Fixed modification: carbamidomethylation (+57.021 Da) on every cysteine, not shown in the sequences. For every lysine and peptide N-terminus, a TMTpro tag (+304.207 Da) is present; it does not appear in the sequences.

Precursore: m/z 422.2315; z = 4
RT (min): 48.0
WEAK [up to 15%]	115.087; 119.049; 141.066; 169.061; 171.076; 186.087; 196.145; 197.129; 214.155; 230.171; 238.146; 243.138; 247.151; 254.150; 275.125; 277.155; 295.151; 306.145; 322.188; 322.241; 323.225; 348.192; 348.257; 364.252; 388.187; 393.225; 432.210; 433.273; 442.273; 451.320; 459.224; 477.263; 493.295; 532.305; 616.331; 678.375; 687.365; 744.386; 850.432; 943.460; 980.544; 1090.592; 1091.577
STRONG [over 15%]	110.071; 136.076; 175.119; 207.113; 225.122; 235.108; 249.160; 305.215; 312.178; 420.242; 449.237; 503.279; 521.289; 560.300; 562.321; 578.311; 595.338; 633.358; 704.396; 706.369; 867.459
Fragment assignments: 110.071 [imm H], 136.076 [imm Y], 175.119 [y1], 186.087 [int(GQ)], 207.113 [int(YA-CO)], 225.122 [y3 2+], 235.108 [int(YA)], 249.160 [int(LY-CO)], 275.125 [int(HH)], 277.155 [int(LY)], 295.151 [y2-NH3], 305.215 [intact tag], 306.145 [int(YAA)], 312.178 [y2], 322.188 [int(ALH)], 348.192 [int(LYA)], 393.225 [int(AALH)], 420.242 [b1], 432.210 [y3-NH3], 449.237 [y3], 493.295 [a2], 503.279 [b2-H2O], 521.289 [b2], 560.300 [b3-H2O], 562.321 [y4], 578.311 [b3], 616.331 [y5-NH3], 633.358 [y5], 678.375 [a4], 687.365 [y6-NH3], 704.396 [y6], 706.369 [b4], 850.432 [y7-NH3], 867.459 [y7], 980.544 [y8], 1091.577 [y9-NH3]
Best hit: DTGQLYAALHHR
Estimated confidence: 99%
Modifications: only the fixed ones
Mass error: -0.1 ppm
Precursor neutral mass: 1684.897 Da
Order not shown by the fragments: none

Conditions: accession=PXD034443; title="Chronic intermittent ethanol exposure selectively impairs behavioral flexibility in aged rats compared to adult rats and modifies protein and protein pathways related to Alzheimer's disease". Derived from Rattus norvegicus. The sample: material: hippocampus; time: young adult (8 weeks old at start); tmt mix: ethanol gavage and water gavage rats; fraction: 3. The enzyme used for digestion was trypsin. The instrument was Q Exactive HF.